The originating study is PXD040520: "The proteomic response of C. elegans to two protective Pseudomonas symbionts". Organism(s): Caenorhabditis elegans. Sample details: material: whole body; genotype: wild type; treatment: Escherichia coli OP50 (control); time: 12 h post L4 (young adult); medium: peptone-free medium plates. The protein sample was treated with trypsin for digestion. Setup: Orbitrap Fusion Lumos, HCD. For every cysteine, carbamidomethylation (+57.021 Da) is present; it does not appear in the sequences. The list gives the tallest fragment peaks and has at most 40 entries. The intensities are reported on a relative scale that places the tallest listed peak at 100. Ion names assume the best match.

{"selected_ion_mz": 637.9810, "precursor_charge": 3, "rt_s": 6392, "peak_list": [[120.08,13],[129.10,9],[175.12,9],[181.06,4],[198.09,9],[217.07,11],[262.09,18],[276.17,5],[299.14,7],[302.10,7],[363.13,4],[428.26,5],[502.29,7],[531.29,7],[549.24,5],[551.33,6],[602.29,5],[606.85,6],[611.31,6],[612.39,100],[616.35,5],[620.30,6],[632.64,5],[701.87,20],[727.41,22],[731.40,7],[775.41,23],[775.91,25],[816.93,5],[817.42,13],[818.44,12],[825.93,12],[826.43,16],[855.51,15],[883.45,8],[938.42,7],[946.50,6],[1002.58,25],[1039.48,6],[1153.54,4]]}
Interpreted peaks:
m/z 120.08: imm. F
m/z 175.12: y1
m/z 198.09: b2-64
m/z 262.09: b2
m/z 276.17: int FK
m/z 299.14: b3-64
m/z 302.10: int GDE
m/z 363.13: b3
m/z 428.26: y7^2+
m/z 551.33: y9^2+
m/z 606.85: y10-18^2+
m/z 612.39: y5
m/z 701.87: y12^2+
m/z 727.41: y6
m/z 775.41: y13^2+
m/z 775.91: y13^2+ isotope
m/z 816.93: y14-18^2+
m/z 817.42: y14-17^2+
m/z 825.93: y14^2+
m/z 826.43: y14^2+ isotope
m/z 855.51: y7
m/z 1002.58: y8
Likeliest peptide: M(+15.99)NTFGDEVFKDPQVLR
Estimated confidence: confident, 99%
Formula: C84H130N22O27S | Monoisotopic mass: 1910.9196 Da | Precursor mass error: +0.8 ppm | Intensity explained: 75% | Protein match: Laminin-like protein lam-2 (lam-2, Q18823) | Location: 257-272 | Observed mass: 1910.921 Da | Stretches of unproven order: M1-N2, G5-E7, P12-L15